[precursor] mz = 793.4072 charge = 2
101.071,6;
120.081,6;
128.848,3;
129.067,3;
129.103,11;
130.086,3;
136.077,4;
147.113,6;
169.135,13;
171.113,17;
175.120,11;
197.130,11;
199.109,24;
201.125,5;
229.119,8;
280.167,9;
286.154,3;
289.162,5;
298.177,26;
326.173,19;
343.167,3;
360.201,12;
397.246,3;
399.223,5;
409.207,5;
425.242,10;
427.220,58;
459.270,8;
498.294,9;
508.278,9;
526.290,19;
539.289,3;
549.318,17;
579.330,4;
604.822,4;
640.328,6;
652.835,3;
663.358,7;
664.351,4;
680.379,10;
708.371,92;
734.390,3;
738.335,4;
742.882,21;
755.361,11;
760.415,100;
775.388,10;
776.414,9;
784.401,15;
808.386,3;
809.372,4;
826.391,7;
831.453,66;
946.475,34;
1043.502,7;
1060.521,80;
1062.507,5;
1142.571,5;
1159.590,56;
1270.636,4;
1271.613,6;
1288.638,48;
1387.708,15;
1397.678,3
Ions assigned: immonium F 120.081, internal PV-CO 169.135, a2 171.113, y1 175.120, internal PV 197.130, b2 199.109, internal VE-CO 201.125, internal VE 229.119, b3-H2O 280.167, y2 289.162, b3 298.177, internal PVE 326.173, y3 360.201, a4 399.223, b4-H2O 409.207, internal PVEV 425.242, b4 427.220, y4 459.270, a5 498.294, b5-H2O 508.278, b5 526.290, b6 640.328, y6 663.358, b7-NH3 738.335, y14²⁺ 742.882, b7 755.361, y7 760.415, p-H2O²⁺ 784.401, b8-H2O 808.386, b8-NH3 809.372, b8 826.391, y8 831.453, y9 946.475, y10-NH3 1043.502, y10 1060.521, y11-NH3 1142.571, y11 1159.590, y12-H2O 1270.636, y12-NH3 1271.613, y12 1288.638, y13 1387.708
Peptide call: TPVEVNDAPGFVANR
Conf.: very strong
Modified residues: none
Theoretical neutral mass: 1584.7896 Da
Error: +6.4 ppm
Matched intensity: 79%
Backbone bonds with an ion: 13 of 14
Stretches of unproven order: G10-F11

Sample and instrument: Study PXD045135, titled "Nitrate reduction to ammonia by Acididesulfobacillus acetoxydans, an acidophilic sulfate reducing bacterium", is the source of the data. Species sampled: Acididesulfobacillus acetoxydans. Recorded for this sample: strain: DSM 29876; material: cells; medium: anoxic basal medium with glycerol and yeast extract; time: mid-exponential phase; treatment: nitrate as electron acceptor (20 mM nitrate). The protease here was trypsin. Fragment spectra were generated by HCD and measured on Orbitrap Exploris 480.